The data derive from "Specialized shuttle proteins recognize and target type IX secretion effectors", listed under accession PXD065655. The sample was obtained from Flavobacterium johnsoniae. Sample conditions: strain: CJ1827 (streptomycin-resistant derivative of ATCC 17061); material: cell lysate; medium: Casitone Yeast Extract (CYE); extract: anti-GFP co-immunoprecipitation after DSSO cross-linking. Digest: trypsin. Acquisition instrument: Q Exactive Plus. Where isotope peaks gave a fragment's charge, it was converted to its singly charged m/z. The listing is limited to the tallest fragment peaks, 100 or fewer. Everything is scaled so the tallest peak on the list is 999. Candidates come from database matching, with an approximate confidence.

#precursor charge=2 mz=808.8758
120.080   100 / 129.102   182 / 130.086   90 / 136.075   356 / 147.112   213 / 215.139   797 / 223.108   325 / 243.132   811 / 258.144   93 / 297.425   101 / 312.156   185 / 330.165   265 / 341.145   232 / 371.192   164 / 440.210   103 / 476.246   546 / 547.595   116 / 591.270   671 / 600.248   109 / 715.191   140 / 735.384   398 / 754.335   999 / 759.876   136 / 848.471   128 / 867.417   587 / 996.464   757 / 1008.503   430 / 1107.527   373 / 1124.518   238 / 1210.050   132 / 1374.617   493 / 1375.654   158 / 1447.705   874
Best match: LESYQELYDSNQK, 99%
Formula: C70H105N17O27; Monoisotopic mass: 1615.7366 Da; Share of listed intensity explained: 66%; Bonds covered: 9 of 12; Residues whose order the peaks leave open: L1-E2, S10-Q12
Assigned peaks:
147.112: y1
476.246: y4
591.270: y5
754.335: y6
867.417: y7
996.464: y8
1124.518: y9
1374.617: y11
243.132: b2
330.165: b3
129.102: y1-H2O
130.086: y1-NH3
258.144: y2-NH3
312.156: b3-H2O
215.139: a2
371.192: int. QEL
136.075: imm Y